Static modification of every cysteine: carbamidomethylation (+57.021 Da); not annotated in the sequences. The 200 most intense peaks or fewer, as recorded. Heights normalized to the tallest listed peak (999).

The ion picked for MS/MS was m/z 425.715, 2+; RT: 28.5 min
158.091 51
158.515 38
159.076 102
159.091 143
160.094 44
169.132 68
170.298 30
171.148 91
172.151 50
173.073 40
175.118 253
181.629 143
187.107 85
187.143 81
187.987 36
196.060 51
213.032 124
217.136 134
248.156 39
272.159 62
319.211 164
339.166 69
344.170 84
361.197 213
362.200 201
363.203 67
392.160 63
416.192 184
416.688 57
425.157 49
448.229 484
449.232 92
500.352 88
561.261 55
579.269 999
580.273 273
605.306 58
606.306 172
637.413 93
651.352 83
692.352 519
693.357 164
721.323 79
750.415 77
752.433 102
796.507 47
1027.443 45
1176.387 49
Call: SAIMSWR
Probability: 0.99
Modified residues: none
Molecular formula: C37H59N11O10S
Calculated mass: 849.4167 Da
Bond coverage: 5 of 6
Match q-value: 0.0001
Protein: Very long-chain fatty acid transport protein (FAT1, P38225)
Location: 266-272
Taxon: Saccharomyces cerevisiae
Observed mass: 849.415 Da
Order not shown by the fragments: S1-A2
Assignments: 158.09 (y1-NH3), 159.08 (b2), 159.09 (imm. W), 160.09 (imm. W isotope), 175.12 (y1), 272.16 (b3), 344.17 (y2-NH3), 361.20 (y2), 448.23 (y3), 449.23 (y3 isotope), 561.26 (y4-H2O), 579.27 (y4), 580.27 (y4 isotope), 692.35 (y5), 693.36 (y5 isotope)

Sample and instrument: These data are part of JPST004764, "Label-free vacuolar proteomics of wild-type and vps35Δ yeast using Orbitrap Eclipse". Taxonomy: Saccharomyces cerevisiae. Conditions of this sample: strain: BY4741; material: isolated vacuoles; genotype: vps35 deletion; time: stationary phase. The sample was digested using trypsin. These are HCD spectra acquired on Orbitrap Eclipse.